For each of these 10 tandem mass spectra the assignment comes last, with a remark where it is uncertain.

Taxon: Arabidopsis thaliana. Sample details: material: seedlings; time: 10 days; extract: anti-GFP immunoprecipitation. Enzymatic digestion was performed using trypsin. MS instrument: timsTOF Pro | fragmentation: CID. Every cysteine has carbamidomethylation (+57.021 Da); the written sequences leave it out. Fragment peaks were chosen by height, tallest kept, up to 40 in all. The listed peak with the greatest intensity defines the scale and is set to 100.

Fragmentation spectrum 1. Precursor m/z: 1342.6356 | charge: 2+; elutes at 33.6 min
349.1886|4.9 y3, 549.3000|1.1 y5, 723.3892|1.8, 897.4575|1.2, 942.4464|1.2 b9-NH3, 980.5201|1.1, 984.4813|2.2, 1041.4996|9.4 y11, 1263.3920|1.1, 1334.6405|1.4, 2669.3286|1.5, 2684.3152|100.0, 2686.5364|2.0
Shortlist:
#1 ITAMNNNISNPTTATVGSSSSSSISSR - low, 60%
Observed mass: 2683.257 Da

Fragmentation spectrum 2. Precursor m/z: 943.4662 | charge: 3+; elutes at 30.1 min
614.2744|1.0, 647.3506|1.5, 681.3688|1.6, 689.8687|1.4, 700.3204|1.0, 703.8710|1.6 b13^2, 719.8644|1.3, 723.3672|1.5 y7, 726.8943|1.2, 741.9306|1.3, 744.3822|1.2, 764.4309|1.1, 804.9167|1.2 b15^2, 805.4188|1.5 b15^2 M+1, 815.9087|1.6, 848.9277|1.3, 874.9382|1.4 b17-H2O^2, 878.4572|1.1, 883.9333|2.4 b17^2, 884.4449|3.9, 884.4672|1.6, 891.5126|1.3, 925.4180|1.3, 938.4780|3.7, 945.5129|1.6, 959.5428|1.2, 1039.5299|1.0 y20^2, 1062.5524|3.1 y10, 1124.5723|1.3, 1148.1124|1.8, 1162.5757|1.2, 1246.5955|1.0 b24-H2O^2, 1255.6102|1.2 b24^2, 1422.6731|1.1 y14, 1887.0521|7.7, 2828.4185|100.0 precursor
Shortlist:
#1 HGLAEKDEEVKGLSDSAPEISTSETAK - low, 60%
Observed mass: 2827.377 Da

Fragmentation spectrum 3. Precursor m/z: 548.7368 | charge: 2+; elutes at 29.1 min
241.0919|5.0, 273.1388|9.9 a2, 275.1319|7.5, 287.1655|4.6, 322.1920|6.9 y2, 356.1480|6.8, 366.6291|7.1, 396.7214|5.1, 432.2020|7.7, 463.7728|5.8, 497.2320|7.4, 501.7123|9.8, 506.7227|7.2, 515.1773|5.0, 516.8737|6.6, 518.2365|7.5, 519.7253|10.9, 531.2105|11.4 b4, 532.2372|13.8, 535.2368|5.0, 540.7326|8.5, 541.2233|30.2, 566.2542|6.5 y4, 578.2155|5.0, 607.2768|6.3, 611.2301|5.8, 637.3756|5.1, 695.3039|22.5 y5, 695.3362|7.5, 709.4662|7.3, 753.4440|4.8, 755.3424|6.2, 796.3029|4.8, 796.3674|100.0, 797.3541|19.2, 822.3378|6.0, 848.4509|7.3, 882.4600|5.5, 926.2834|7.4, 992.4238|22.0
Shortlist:
#1 NWTEDEFR - high, 90%
PTMs: none | Calculated mass: 1095.4621 Da | Share of listed intensity explained: 13% | Observed mass: 1095.459 Da

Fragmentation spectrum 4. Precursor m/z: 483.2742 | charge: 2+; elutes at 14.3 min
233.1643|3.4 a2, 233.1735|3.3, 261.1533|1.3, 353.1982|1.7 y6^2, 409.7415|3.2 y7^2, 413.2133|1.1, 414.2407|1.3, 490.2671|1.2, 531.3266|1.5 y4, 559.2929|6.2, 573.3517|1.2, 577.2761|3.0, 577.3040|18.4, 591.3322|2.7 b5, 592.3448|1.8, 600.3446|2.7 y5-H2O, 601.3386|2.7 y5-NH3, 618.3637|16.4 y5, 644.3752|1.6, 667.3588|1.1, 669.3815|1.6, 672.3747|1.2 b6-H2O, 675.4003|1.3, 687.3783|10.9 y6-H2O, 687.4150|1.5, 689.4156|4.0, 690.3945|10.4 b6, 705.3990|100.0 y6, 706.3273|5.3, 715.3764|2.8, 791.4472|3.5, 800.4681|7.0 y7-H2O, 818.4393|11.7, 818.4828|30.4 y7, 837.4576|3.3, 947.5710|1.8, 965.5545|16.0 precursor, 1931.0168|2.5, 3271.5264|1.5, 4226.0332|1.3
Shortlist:
#1 FLSSRVEK - very high, 99%
PTMs: none | Calculated mass: 964.5342 Da | Share of listed intensity explained: 72% | Observed mass: 964.534 Da

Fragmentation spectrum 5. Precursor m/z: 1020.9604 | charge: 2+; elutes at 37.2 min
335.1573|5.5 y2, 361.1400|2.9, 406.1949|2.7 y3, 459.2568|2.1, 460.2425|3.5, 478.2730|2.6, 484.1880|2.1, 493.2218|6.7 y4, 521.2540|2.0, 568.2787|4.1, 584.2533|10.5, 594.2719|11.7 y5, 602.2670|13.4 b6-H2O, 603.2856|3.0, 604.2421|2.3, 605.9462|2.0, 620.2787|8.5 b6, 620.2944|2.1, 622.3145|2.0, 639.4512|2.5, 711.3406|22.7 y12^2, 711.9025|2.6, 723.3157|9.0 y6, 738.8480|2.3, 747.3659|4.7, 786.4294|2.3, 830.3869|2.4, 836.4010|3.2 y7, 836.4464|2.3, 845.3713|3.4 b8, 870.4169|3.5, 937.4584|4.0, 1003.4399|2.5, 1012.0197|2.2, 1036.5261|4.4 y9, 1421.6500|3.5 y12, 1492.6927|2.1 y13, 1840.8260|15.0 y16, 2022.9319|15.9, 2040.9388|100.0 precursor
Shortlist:
#1 SLTCSAPQCSLLETSACR - very high, 99%
PTMs: only the fixed ones | Calculated mass: 2039.9074 Da | Share of listed intensity explained: 71% | Observed mass: 2039.906 Da

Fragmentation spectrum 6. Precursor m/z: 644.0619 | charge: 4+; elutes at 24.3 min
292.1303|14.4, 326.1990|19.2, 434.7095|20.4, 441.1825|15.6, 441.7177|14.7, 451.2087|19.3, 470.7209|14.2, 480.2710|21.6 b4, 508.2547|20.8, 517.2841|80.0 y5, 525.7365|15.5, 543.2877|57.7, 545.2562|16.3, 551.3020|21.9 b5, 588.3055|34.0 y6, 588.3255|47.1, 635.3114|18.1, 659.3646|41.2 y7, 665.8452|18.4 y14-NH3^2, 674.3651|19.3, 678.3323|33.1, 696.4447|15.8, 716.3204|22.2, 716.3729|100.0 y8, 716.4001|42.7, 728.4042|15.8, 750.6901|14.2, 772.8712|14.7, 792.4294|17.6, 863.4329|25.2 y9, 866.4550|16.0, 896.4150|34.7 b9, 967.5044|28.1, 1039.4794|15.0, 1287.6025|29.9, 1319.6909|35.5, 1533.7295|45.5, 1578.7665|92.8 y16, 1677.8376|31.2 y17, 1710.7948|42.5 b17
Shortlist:
#1 TLHQAGCAGVACKGNQGFGAAEAAAR - low, 60%
Observed mass: 2572.218 Da

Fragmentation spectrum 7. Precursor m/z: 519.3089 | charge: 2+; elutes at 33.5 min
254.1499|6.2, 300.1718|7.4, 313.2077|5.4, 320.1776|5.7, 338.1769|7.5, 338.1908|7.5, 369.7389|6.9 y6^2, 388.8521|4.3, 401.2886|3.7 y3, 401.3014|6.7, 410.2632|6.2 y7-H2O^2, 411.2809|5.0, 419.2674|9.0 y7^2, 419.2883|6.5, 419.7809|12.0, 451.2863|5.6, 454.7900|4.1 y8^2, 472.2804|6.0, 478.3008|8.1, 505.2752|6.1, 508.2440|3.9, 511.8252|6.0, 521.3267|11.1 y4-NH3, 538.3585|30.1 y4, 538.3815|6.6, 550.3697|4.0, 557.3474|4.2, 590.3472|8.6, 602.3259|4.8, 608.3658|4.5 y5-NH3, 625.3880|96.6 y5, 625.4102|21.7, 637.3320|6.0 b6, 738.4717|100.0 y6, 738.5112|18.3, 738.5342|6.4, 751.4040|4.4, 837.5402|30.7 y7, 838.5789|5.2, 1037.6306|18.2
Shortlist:
#1 EAVISHLLR - very high, 99%
PTMs: none | Calculated mass: 1036.6029 Da | Share of listed intensity explained: 59% | Observed mass: 1036.603 Da

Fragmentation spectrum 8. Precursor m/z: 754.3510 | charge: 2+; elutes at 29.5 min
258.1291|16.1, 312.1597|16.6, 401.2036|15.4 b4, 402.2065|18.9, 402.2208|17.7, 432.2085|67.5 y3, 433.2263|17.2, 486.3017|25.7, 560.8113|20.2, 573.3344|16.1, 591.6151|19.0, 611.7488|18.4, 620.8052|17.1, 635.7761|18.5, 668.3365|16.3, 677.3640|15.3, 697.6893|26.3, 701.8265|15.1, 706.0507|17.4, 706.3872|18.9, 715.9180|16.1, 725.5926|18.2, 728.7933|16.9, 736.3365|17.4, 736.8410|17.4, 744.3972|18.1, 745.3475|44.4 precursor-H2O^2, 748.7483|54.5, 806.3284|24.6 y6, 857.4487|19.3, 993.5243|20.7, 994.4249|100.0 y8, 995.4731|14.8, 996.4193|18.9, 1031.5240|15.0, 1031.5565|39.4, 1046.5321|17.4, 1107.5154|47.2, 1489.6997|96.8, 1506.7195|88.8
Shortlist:
#1 LADTISTCDVPCR - high, 90%
PTMs: only the fixed ones | Calculated mass: 1506.6807 Da | Share of listed intensity explained: 23% | Observed mass: 1506.687 Da

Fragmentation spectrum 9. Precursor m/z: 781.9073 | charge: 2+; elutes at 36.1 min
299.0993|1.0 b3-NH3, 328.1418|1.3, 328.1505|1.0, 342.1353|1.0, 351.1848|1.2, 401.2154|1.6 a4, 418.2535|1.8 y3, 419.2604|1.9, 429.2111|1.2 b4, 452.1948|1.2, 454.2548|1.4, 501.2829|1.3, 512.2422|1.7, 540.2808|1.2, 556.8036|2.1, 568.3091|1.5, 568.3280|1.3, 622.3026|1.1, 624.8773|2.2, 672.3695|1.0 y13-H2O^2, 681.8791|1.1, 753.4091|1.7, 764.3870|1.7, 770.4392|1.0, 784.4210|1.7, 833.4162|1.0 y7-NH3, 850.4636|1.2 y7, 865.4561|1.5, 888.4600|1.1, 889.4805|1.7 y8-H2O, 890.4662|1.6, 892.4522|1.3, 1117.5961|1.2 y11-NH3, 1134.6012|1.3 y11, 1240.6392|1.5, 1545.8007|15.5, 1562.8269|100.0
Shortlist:
#1 SNNLGAVGFLGDSRR - low, 60%
Observed mass: 1561.800 Da

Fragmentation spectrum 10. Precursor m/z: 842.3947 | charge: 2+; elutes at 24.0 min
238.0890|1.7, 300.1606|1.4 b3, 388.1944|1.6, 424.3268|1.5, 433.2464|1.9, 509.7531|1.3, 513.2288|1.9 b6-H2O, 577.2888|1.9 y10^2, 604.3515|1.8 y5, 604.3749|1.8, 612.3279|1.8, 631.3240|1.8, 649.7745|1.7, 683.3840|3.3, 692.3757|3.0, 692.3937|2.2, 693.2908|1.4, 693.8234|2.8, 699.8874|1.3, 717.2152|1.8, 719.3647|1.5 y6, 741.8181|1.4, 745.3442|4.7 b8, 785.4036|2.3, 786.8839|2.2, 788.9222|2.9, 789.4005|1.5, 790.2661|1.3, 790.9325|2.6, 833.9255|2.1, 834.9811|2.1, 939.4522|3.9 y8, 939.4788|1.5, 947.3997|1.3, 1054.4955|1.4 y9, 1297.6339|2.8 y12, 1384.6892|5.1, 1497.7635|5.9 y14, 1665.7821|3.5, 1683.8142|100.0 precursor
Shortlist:
#1 DAISSGVDGYDAETRK - high, 90%
PTMs: none | Calculated mass: 1682.7748 Da | Share of listed intensity explained: 68% | Observed mass: 1682.775 Da